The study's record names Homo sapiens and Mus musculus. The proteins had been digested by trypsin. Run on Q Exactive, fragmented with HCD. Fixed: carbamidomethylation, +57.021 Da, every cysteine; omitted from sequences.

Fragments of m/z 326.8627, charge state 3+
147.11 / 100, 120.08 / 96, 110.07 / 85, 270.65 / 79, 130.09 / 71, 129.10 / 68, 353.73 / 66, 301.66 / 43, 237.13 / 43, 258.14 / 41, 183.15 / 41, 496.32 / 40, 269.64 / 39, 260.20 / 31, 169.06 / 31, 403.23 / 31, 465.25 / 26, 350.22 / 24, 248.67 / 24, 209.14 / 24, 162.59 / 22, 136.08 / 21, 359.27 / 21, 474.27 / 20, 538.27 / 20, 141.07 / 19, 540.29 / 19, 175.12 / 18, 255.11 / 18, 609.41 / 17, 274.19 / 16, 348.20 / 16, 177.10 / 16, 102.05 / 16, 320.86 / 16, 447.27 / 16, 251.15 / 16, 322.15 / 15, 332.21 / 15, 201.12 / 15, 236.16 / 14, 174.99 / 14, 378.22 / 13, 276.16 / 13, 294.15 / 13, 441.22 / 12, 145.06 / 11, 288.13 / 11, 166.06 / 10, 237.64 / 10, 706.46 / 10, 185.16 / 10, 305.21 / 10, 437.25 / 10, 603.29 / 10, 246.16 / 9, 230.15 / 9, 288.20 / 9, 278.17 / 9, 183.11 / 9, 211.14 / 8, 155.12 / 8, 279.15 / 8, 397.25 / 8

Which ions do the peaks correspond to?
imm. H 110.07, y1-H2O+ 129.10, y1-NH3+ 130.09, y1+ 147.11, b2-NH3+ 169.06, y6+++ 236.16, y4++ 248.67, b3-H2O+ 255.11, y2+ 260.20, b6-H2O++ 301.66, y5++ 305.21, precursor-H2O+++ 320.86, internal-PIH 348.20, internal-IHV 350.22, y6++ 353.73, y3+ 359.27, y7++ 397.25, internal-PIHV 447.27, b5-H2O+ 465.25, y4+ 496.32, b6-NH3+ 603.29, y5+ 609.41, y6+ 706.46

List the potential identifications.
1. QGSPIHVLK (0.99)